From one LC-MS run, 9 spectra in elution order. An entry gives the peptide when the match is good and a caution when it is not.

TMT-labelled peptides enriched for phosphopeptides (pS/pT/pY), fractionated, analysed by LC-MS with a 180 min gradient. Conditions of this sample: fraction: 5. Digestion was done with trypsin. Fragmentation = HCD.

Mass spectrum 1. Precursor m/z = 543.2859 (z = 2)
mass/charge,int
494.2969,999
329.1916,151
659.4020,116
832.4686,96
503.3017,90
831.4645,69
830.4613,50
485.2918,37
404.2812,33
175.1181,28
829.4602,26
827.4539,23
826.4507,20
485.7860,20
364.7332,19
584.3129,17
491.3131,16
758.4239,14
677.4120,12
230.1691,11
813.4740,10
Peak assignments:
- 175.1181: y1 +R
- 329.1916: y3 +PG
- 404.2812: b1 +[TMTpro]-V
- 491.3131: b2 +S
- 584.3129: y6-H3PO4
- 659.4020: b4-H3PO4
- 813.4740: b6-H3PO4
- 494.2969: p-H3PO4++
Putative peptide: [TMTpro]-VSVS[Phospho]PGR
Estimated probability: 95%
Calculated monoisotopic mass: 1084.5603 Da

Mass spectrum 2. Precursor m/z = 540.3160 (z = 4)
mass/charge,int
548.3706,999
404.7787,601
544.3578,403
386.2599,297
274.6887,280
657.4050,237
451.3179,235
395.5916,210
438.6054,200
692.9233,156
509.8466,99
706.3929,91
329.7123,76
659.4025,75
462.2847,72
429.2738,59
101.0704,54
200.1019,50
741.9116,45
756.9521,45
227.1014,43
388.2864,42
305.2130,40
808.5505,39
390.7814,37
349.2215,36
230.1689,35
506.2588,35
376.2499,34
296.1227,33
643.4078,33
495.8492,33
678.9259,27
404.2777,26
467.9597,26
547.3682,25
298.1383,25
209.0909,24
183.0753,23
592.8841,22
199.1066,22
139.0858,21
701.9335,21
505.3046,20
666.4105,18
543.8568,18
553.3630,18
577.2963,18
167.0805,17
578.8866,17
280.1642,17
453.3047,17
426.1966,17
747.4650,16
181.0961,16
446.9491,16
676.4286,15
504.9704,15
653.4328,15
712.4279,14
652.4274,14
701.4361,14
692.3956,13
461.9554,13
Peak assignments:
- 451.3179: y1 +K[TMTpro]
- 548.3706: y2 +P
- 274.6887: y2++
- 676.4286: y3 +Q
- 747.4650: y4 +A
- 376.2499: b1 +[TMTpro]-A
- 808.5505: b2 +K[TMTpro]
- 404.7787: b2++
- 453.3047: b3++ +P
- 509.8466: b4++ +L
- 706.3929: b7++ +S[Phospho]PE
- 741.9116: b8++ +A
- 659.4025: y3-NH3
- 544.3578: b5-H3PO4++
- 592.8841: b6-H3PO4++
- 657.4050: b7-H3PO4++
- 692.9233: b8-H3PO4++
- 756.9521: b9-H3PO4++
- 199.1066: internal PE-CO
- 200.1019: internal AQ
- 209.0909: internal PE-H2O
- 227.1014: internal PE
- 298.1383: internal PEA
- 426.1966: internal PEAQ
- 101.0704: imm(Q)
- 305.2130: tag ion
Putative peptide: [TMTpro]-AK[TMTpro]PLS[Phospho]PEAQPK[TMTpro]
Estimated probability: 98%
Calculated monoisotopic mass: 2157.2380 Da

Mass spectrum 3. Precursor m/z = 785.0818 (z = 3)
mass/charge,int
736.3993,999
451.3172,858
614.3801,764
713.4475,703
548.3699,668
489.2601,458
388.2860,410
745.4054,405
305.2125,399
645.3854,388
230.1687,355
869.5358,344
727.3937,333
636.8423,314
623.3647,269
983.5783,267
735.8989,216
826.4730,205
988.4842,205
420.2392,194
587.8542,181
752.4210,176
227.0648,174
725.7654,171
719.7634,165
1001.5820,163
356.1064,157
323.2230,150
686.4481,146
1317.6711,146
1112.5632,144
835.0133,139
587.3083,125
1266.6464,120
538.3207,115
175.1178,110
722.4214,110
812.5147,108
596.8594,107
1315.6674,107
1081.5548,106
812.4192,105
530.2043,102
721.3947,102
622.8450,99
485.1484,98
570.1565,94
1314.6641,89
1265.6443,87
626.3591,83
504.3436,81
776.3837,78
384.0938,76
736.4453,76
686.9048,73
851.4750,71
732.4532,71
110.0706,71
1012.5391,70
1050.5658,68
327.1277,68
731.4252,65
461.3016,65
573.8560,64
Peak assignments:
- 451.3172: y1 +K[TMTpro]
- 548.3699: y2 +P
- 812.4192: y4 +PS[Phospho]
- 1081.5548: y7 +PTA
- 420.2392: b1 +[TMTpro]-D
- 587.3083: b5++
- 636.8423: b6++ +V
- 735.8989: b8++ +PT
- 983.5783: y7-H3PO4
- 826.4730: y10-H2O++
- 835.0133: y11-H3PO4++
- 489.2601: b2-H3PO4
- 538.3207: b5-H3PO4++
- 587.8542: b6-H3PO4++
- 686.9048: b8-H3PO4++
- 722.4214: b9-H3PO4++
- 752.4210: p-H3PO4+++
- 686.4481: internal PGK[TMTpro]V
- 305.2125: tag ion
Putative peptide: [TMTpro]-DS[Phospho]PGK[TMTpro]VPTAPS[Phospho]PK[TMTpro]
Estimated probability: 99%
Calculated monoisotopic mass: 2352.2313 Da

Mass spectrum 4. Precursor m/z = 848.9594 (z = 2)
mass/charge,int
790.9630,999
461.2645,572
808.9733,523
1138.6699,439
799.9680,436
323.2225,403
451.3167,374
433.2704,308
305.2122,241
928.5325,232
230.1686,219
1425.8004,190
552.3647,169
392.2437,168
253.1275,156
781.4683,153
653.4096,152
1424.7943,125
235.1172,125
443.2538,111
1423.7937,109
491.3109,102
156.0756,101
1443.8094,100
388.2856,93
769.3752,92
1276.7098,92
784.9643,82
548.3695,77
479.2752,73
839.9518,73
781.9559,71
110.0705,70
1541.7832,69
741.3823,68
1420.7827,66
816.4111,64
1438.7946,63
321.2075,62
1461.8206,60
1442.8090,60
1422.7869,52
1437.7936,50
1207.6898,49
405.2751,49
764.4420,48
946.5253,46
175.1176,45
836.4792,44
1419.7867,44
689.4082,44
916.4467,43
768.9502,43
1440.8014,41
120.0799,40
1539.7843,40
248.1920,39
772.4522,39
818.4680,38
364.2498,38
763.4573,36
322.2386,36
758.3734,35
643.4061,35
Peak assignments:
- 451.3167: y1 +K[TMTpro]
- 552.3647: y2 +T
- 653.4096: y3 +T
- 781.4683: y4 +Q
- 928.5325: y5 +F
- 1138.6699: y7 +PI
- 392.2437: b1 +[TMTpro]-S
- 769.3752: b4 +S[Phospho]PI
- 916.4467: b5 +F
- 763.4573: y4-H2O
- 764.4420: y4-NH3
- 1207.6898: y8-H3PO4
- 461.2645: b2-H3PO4
- 818.4680: b5-H3PO4
- 946.5253: b6-H3PO4
- 364.2498: a1
- 741.3823: a4
- 799.9680: p-H3PO4++
- 839.9518: p-H2O++
- 120.0799: imm(F)
- 305.2122: tag ion
Putative peptide: [TMTpro]-SS[Phospho]PIFQTTK[TMTpro]
Estimated probability: 98%
Calculated monoisotopic mass: 1695.9094 Da

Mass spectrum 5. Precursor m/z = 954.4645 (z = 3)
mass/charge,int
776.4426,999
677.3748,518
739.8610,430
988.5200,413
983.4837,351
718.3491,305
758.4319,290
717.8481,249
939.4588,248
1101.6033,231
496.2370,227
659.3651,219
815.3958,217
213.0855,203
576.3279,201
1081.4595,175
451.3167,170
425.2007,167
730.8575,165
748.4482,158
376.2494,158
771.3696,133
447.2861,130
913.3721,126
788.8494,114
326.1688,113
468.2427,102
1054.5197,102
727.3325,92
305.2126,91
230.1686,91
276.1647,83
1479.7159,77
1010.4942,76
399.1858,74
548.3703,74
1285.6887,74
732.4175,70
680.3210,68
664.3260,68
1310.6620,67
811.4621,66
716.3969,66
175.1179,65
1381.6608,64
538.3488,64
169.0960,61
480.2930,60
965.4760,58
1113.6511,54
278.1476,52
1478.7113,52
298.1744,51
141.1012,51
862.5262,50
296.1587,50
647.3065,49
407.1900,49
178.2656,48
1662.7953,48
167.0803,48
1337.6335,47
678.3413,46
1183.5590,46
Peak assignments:
- 175.1179: y1 +R
- 276.1647: y2 +T
- 913.3721: y8
- 1081.4595: y10 +PA
- 788.8494: y15++
- 376.2494: b1 +[TMTpro]-A
- 447.2861: b2 +A
- 576.3279: b3 +E
- 677.3748: b4 +T
- 776.4426: b5 +V
- 988.5200: b7 +PD
- 1101.6033: b8 +L
- 1285.6887: b10 +PS
- 647.3065: y6-H3PO4
- 718.3491: y7-H3PO4
- 815.3958: y8-H3PO4
- 983.4837: y10-H3PO4
- 1054.5197: y11-H3PO4
- 1183.5590: y12-H3PO4
- 1381.6608: y14-H3PO4
- 1478.7113: y15-H3PO4
- 739.8610: y15-H3PO4++
- 1662.7953: y17-H3PO4
- 659.3651: b4-H2O
- 758.4319: b5-H2O
- 748.4482: a5
- 141.1012: internal AP-CO
- 169.0960: internal AP
- 213.0855: internal PD
- 278.1476: internal PPT-H2O
- 296.1587: internal PPT
- 298.1744: internal TVP
- 326.1688: internal PDL
- 399.1858: internal PTEA
- 425.2007: internal PPTE
- 496.2370: internal PPTEA
- 305.2126: tag ion
- 1479.7159: y15-H3PO4 M+1
Putative peptide: [TMTpro]-AAETVPDLPSPPTEAPAPASNTS[Phospho]TR
Estimated probability: 40%
Lower-ranked matches: [TMTpro]-AAETVPDLPSPPTEAPAPAS[Phospho]NTSTR [40%]; [TMTpro]-AAETVPDLPSPPTEAPAPASNT[Phospho]STR [15%]

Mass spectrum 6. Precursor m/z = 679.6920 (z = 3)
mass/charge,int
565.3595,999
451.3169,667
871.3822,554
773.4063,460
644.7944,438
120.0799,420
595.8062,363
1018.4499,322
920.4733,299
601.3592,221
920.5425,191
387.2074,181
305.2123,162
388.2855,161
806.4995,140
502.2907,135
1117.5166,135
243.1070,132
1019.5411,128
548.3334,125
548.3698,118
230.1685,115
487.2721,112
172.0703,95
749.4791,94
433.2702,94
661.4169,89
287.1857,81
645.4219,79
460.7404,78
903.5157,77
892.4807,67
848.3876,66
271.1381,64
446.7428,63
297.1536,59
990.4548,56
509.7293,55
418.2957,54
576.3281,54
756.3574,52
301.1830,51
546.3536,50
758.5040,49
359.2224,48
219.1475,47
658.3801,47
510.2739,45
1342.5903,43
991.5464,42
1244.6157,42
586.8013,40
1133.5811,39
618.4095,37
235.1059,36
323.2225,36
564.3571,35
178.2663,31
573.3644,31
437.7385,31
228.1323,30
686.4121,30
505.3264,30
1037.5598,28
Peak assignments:
- 451.3169: y1 +K[TMTpro]
- 565.3595: y2 +N
- 749.4791: y4 +AL
- 806.4995: y5 +G
- 920.5425: y6 +N
- 433.2702: b1 +[TMTpro]-Q
- 756.3574: b4 +S[Phospho]VG
- 871.3822: b5 +D
- 1018.4499: b6 +F
- 1117.5166: b7 +V
- 548.3334: y2-NH3
- 661.4169: y3-NH3
- 903.5157: y6-NH3
- 502.2907: b2-H3PO4
- 601.3592: b3-H3PO4
- 658.3801: b4-H3PO4
- 773.4063: b5-H3PO4
- 920.4733: b6-H3PO4
- 1019.5411: b7-H3PO4
- 1133.5811: b8-H3PO4
- 1342.5903: b10-NH3
- 990.4548: a6
- 172.0703: internal NG
- 228.1323: internal LN
- 243.1070: internal NGA
- 271.1381: internal VNG
- 120.0799: imm(F)
- 305.2123: tag ion
Putative peptide: [TMTpro]-QS[Phospho]VGDFVNGALNK[TMTpro]
Estimated probability: 99%
Calculated monoisotopic mass: 2036.0589 Da

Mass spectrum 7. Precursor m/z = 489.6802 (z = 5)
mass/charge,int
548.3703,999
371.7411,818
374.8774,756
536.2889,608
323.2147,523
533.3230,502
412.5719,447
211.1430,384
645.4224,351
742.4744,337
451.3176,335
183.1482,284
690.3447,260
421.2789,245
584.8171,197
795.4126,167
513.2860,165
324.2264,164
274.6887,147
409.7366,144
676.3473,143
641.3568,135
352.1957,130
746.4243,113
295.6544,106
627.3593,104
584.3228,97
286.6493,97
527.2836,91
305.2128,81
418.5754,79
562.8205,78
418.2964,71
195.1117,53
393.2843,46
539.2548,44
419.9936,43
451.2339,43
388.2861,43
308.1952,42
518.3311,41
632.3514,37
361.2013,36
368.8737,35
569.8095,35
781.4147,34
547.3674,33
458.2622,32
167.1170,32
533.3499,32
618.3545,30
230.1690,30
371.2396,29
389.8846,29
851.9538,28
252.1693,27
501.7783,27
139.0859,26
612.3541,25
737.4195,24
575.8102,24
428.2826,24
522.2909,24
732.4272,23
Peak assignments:
- 451.3176: y1 +K[TMTpro]
- 548.3703: y2 +P
- 274.6887: y2++
- 645.4224: y3 +P
- 323.2147: y3++
- 742.4744: y4 +P
- 371.7411: y4++
- 428.2826: y5++ +L
- 533.3499: y7++ +PL
- 418.2964: b1 +[TMTpro]-L
- 533.3230: b2 +D
- 409.7366: b4++ +ER
- 458.2622: b5++ +P
- 501.7783: b6++ +S
- 690.3447: b9++ +S[Phospho]PI
- 795.4126: b11++ +PL
- 851.9538: b12++ +L
- 536.2889: b7-H3PO4++
- 584.8171: b8-H3PO4++
- 641.3568: b9-H3PO4++
- 746.4243: b11-H3PO4++
- 167.1170: internal PP-CO
- 183.1482: internal PI-CO
- 195.1117: internal PP
- 211.1430: internal PI
- 308.1952: internal PIP
- 324.2264: internal IPL
- 421.2789: internal PIPL
- 518.3311: internal PLLPP
- 305.2128: tag ion
Putative peptide: [TMTpro]-LDERPSS[Phospho]PIPLLPPPK[TMTpro]
Estimated probability: 95%
Calculated monoisotopic mass: 2443.3737 Da

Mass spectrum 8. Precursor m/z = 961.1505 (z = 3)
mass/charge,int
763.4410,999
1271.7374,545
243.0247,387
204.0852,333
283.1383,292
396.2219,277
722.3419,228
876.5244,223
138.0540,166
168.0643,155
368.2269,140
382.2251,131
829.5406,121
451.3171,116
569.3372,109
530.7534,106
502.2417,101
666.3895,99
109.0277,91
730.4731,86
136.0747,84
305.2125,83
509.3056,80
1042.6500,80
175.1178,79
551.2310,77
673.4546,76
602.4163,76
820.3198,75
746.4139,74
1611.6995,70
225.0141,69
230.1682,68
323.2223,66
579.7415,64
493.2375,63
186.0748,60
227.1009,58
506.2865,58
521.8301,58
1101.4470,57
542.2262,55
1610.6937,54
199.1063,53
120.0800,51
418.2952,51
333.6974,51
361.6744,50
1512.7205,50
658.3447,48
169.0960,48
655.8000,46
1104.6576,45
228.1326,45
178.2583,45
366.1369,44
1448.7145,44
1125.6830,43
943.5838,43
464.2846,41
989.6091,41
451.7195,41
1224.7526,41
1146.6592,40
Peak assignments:
- 175.1178: y1 +R
- 569.3372: y5
- 666.3895: y6 +P
- 333.6974: y6++
- 763.4410: y7 +P
- 382.2251: y7++
- 876.5244: y8 +I
- 989.6091: y9 +I
- 1271.7374: y12 +PAN
- 506.2865: b2 +[TMTpro]-SN
- 820.3198: b4 +S[Phospho]M[Oxidation]
- 1610.6937: b12
- 228.1326: y4-NH3++
- 746.4139: y7-NH3
- 722.3419: b4-H3PO4
- 1101.4470: b7-H2O
- 1512.7205: b12-H3PO4
- 169.0960: internal PA
- 199.1063: internal PT
- 283.1383: internal PAN
- 396.2219: internal IPAN
- 509.3056: internal PANII
- 136.0747: imm(Y)
- 305.2125: tag ion
- 1611.6995: b12 M+1
Putative peptide: [TMTpro]-SNS[Phospho]M[Oxidation]PTTGYSAIPANIIPPPPSLR
Estimated probability: 80%
Lower-ranked matches: [TMTpro]-S[Phospho]NSM[Oxidation]PTTGYSAIPANIIPPPPSLR [10%]

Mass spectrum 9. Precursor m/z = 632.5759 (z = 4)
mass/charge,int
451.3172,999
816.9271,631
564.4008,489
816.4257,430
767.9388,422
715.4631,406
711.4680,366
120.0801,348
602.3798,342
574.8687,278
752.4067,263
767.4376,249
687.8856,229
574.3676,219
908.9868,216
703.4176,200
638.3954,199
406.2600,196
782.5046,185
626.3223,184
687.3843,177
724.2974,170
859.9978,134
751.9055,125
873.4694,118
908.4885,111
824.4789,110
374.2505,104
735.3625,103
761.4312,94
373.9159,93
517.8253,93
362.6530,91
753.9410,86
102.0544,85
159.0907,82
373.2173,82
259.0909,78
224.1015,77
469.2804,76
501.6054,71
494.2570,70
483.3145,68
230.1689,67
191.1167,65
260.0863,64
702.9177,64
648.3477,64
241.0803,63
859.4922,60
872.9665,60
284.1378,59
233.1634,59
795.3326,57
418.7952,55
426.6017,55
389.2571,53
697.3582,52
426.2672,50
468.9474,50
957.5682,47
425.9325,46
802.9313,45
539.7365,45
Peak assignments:
- 373.2173: y3 +PTR
- 724.2974: y6 +PSS[Phospho]
- 362.6530: y6++
- 795.3326: y7 +A
- 539.7365: y9++ +PW
- 406.2600: b1 +[TMTpro]-T
- 602.3798: b3 +PV
- 715.4631: b4 +L
- 626.3223: y6-H3PO4
- 697.3582: y7-H3PO4
- 159.0907: imm(W)
Putative peptide: [TMTpro]-TPVLPSGPPIADPWAPSS[Phospho]PTR
Estimated probability: 70%
Lower-ranked matches: [TMTpro]-TPVLPSGPPIADPWAPS[Phospho]SPTR [15%]